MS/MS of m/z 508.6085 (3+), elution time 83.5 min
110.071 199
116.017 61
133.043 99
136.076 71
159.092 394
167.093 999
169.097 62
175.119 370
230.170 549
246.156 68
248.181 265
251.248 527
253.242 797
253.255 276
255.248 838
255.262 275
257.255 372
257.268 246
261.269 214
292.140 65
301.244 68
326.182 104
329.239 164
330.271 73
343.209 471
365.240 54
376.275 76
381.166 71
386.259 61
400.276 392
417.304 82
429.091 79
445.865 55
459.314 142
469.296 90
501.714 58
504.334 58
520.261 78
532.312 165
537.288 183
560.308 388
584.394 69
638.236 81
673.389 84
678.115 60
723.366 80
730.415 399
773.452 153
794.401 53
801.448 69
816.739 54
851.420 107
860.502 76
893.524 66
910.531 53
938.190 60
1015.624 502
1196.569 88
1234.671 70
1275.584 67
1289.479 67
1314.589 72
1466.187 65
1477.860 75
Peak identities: whole tag at 230.170 | y3 at 343.209 | b5 at 730.415 | Imm-W at 159.092 | b2 at 400.276 | b3 at 560.308 | y1 at 175.119 | Imm-H at 110.071 | y4 at 537.288 | a3 at 532.312 | b1 at 329.239 | a6 at 773.452 | y7 at 851.420 | y3-NH3 at 326.182 | Imm-C(cam) at 133.043 | b4 at 673.389 | y5 at 723.366 | y4-NH3 at 520.261 | b6 at 801.448 | a1 at 301.244 | y2 at 246.156 | y6 at 794.401
Sequence: (+229.16)-VAC(+57.02)IGAWH(+57.02)PAR (prob. 90%)
Mods: a TMT 6/10/11-plex tag on the N-terminus, carbamidomethylation on C3 and carbamidomethylation on H8
Formula: C65[13C]4H107N20[15N]O16S
Mass error: +0.4 ppm
Backbone bonds with an ion: 10 of 10
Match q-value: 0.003

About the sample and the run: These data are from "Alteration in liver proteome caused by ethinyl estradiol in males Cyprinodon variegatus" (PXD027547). The biological source of the sample is Cyprinodon variegatus. Protease: trypsin. Measured on LTQ Orbitrap Elite.